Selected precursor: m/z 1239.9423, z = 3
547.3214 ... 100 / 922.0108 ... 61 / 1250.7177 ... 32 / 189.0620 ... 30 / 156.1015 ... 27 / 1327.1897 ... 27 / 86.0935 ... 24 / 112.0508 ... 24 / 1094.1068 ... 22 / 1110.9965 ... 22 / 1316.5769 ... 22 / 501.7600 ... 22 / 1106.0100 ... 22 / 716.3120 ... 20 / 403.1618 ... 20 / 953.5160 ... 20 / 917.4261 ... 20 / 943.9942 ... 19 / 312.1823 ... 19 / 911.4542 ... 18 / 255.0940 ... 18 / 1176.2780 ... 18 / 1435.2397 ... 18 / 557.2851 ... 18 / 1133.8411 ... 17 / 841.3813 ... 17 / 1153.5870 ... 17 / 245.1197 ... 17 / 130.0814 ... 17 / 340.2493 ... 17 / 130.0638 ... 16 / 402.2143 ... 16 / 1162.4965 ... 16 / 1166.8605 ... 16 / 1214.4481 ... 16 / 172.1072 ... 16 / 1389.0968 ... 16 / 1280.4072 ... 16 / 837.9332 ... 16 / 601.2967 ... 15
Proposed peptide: QYLAQEGVIDQISNIIVGADSDPFSSFYLPGFVK (possible, 60%)
Neutral mass: 3716.805 Da
Fragment matches:
547.3214 ... 100 (y5) / 922.0108 ... 61 (?) / 1250.7177 ... 32 (?) / 189.0620 ... 30 (?) / 156.1015 ... 27 (?) / 1327.1897 ... 27 (?) / 86.0935 ... 24 (imm L/I) / 112.0508 ... 24 (?) / 1094.1068 ... 22 (?) / 1110.9965 ... 22 (?) / 1316.5769 ... 22 (?) / 501.7600 ... 22 (?) / 1106.0100 ... 22 (?) / 716.3120 ... 20 (b6-NH3) / 403.1618 ... 20 (?) / 953.5160 ... 20 (y8-NH3) / 917.4261 ... 20 (y17++) / 943.9942 ... 19 (?) / 312.1823 ... 19 (?) / 911.4542 ... 18 (?) / 255.0940 ... 18 (?) / 1176.2780 ... 18 (?) / 1435.2397 ... 18 (?) / 557.2851 ... 18 (?) / 1133.8411 ... 17 (?) / 841.3813 ... 17 (?) / 1153.5870 ... 17 (?) / 245.1197 ... 17 (?) / 130.0814 ... 17 (?) / 340.2493 ... 17 (?) / 130.0638 ... 16 (?) / 402.2143 ... 16 (?) / 1162.4965 ... 16 (?) / 1166.8605 ... 16 (?) / 1214.4481 ... 16 (?) / 172.1072 ... 16 (?) / 1389.0968 ... 16 (?) / 1280.4072 ... 16 (?) / 837.9332 ... 16 (?) / 601.2967 ... 15 (?)

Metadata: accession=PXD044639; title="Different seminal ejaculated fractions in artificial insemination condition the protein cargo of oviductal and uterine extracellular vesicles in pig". In terms of species, the sample is from Sus scrofa domesticus. Oviductal flushing EVs isolated by serial ultracentrifugation; in-solution trypsin digestion with ProteaseMax, DTT/IAA; AdvanceBio Peptide Mapping C18 column, 0–40% acetonitrile gradient; Agilent 6550 Q-TOF, positive ESI, auto MS/MS. Sample details: strain: Large White x Landrace crossbred sows; time: day 6 after onset of estrus or insemination; method: Agilent 6550 Q-TOF, reversed-phase C18, positive ESI, auto MS/MS. Proteins were proteolysed with trypsin. Peptide fragmentation: CID.